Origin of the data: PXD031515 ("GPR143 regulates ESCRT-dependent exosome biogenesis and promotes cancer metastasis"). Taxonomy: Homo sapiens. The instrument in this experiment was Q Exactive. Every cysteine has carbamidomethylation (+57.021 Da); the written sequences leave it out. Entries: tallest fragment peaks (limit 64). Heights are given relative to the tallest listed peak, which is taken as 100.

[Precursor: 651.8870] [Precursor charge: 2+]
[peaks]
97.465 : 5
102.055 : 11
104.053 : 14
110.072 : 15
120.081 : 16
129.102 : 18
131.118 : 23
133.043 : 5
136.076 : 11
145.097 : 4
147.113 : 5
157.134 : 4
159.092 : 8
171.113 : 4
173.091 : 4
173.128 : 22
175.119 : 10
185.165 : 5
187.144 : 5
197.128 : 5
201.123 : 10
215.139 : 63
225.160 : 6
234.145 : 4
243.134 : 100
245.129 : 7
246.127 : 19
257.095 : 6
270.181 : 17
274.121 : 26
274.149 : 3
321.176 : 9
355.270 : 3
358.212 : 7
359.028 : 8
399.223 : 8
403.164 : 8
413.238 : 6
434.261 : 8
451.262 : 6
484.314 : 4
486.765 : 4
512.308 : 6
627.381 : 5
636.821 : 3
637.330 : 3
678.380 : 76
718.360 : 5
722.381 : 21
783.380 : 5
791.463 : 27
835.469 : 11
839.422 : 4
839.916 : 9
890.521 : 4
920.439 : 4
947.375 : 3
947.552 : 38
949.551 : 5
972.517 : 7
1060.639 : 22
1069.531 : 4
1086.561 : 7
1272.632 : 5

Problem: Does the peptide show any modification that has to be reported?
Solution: Yes, it bears acetylation on the N-terminus.

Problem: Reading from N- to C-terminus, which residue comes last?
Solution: R, arginine.

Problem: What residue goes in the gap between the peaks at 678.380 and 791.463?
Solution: Gap of 113.083 observed, consistent with residue mass 113.084 for leucine or isoleucine (L/I).

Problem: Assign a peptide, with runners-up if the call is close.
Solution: (ac)-SLRLLAEFRR, 98%

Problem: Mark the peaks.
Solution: 102.055: a1, 120.081: immonium F, 175.119: y1, 215.139: a2, 243.134: b2, 399.223: b3, 413.238: b7(2+), 484.314: a4, 486.765: b8(2+), 512.308: b4, 678.380: y5, 791.463: y6, 972.517: b8, 1060.639: y8

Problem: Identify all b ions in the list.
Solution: b2, b3, b4, b7 and b8.

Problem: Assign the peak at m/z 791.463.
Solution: The signal at m/z 791.463 is annotated y6: the last 6 residues (LAEFRR), charge 1+.

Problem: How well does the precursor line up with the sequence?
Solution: The error is +2.0 ppm, given a calculated m/z of 651.8857.